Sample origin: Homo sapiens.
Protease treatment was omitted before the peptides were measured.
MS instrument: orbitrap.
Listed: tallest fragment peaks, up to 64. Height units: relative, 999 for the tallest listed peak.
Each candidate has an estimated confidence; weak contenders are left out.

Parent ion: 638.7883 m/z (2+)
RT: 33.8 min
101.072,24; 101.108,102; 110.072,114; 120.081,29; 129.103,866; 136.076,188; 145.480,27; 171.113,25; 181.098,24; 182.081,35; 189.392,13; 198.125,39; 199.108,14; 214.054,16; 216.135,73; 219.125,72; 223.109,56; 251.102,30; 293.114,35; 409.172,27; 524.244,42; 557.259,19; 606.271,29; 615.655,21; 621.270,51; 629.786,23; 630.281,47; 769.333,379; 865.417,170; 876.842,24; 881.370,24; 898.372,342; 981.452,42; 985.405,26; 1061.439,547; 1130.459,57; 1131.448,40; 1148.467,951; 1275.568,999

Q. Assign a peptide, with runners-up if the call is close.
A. KSYEMNGREY
Chance of being right: 0.99
Not ruled out: nothing close

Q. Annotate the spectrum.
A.
- y1 +Y, 182.081
- y4 +GRE, 524.244
- y6 +MN, 769.333
- y7 +E, 898.372
- y8 +Y, 1061.439
- y9 +S, 1148.467
- b2 +KS, 216.135
- y2-H2O, 293.114
- y9-H2O, 1130.459
- y9-NH3, 1131.448
- b2-H2O, 198.125
- b2-NH3, 199.108
- b5-H2O, 621.270
- a1, 101.108
- p-H2O++, 629.786
- p-NH3++, 630.281
- SY-CO internal, 223.109
- SY internal, 251.102
- Imm-Y, 136.076

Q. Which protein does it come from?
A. MAGUK p55 subfamily member 4 (MPP4, Q96JB8), residues 467 to 476.